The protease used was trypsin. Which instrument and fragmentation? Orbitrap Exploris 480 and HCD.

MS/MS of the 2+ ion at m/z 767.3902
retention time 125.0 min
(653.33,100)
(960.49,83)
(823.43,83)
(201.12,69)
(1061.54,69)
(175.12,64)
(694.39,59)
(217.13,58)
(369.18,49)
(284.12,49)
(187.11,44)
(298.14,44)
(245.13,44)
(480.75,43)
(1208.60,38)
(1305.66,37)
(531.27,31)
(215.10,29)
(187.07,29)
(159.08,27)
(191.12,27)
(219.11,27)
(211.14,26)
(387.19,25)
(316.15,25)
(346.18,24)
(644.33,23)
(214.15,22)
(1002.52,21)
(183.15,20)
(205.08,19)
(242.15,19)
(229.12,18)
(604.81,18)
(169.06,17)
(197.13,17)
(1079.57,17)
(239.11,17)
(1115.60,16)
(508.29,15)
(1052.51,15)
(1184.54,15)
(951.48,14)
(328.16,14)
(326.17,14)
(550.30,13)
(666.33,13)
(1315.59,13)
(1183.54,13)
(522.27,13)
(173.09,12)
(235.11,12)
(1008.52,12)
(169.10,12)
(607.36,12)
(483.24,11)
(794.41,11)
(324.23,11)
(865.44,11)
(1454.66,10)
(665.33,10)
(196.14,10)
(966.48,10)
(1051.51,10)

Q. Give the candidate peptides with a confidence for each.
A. DLPFTHESVSVFR
Match probability: 99%

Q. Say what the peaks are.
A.
| m/z | ion |
|---|---|
| 169.10 | internal SV-H2O |
| 175.12 | y1 |
| 183.15 | internal LP-CO |
| 187.11 | internal SV |
| 201.12 | a2 |
| 211.14 | internal LP |
| 217.13 | internal PF-CO |
| 229.12 | b2 |
| 239.11 | internal TH |
| 245.13 | internal PF |
| 298.14 | internal ESV-H2O |
| 316.15 | internal ESV |
| 326.17 | b3 |
| 328.16 | internal PFT-H2O |
| 346.18 | internal PFT |
| 480.75 | y8^2 |
| 483.24 | internal PFTH |
| 508.29 | y4 |
| 522.27 | y9-H2O^2 |
| 531.27 | y9^2 |
| 604.81 | y10^2 |
| 607.36 | y5 |
| 644.33 | y11-H2O^2 |
| 653.33 | y11^2 |
| 694.39 | y6 |
| 823.43 | y7 |
| 960.49 | y8 |
| 1061.54 | y9 |
| 1208.60 | y10 |
| 1305.66 | y11 |

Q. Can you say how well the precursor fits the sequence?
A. Theoretical m/z = 767.3884, thus error = +2.3 ppm.

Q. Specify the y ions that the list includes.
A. y1, y4, y5, y6, y7, y8, y9, y10 and y11.

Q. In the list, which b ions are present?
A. b2 and b3.